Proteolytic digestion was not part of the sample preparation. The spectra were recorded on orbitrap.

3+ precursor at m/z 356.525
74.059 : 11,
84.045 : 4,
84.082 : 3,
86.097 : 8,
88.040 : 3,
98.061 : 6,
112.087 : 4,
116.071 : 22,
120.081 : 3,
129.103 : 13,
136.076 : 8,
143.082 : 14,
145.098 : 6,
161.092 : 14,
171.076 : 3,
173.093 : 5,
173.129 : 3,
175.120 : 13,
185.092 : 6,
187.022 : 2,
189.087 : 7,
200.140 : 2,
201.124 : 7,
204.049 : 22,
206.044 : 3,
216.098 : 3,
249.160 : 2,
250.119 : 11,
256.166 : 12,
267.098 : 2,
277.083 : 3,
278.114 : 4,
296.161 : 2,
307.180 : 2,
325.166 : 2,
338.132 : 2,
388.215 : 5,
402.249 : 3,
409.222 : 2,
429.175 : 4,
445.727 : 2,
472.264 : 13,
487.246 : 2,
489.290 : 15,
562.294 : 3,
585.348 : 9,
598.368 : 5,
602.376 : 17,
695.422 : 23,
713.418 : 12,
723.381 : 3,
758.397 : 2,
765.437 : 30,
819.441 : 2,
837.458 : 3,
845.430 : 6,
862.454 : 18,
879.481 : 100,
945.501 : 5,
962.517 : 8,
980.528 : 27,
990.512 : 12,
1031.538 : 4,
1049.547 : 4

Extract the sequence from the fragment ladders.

Precursor neutral mass is 1066.553 Da (m/z 356.525, charge state 3+).

y series, C-terminal residue first, counted from water plus a proton (19.018):
y1 175.120: +156.102 = R
y 489.290: +314.170 = a gap consistent with K + W
y 602.376: +113.086 = L/I
y 765.437: +163.061 = Y
y 879.481: +114.044 = N
y 980.528: +101.047 = T
Gap between the last y ion and the whole peptide (MH+): 87.03 = S

From these steps alone: STNYL{314.170}R. L = Leu or Ile.

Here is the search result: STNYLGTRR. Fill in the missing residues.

GTR accounts for the 314.170 gap (calc. 314.170).
Its calculated mass is 1066.552 Da, and the precursor gives 1066.553.

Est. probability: 99%
Annotation: {"74.059": "Imm-T", "86.097": "Imm-L/I", "112.087": "Imm-R-NH3", "136.076": "Imm-Y", "161.092": "a2", "171.076": "b2-H2O", "175.120": "y1", "189.087": "b2", "216.098": "internal-TN", "250.119": "internal-NY-CO", "278.114": "internal-NY", "472.264": "y4-NH3", "489.290": "y4", "585.348": "y5-NH3", "602.376": "y5", "765.437": "y6", "862.454": "y7-NH3", "879.481": "y7", "962.517": "y8-H2O", "980.528": "y8"}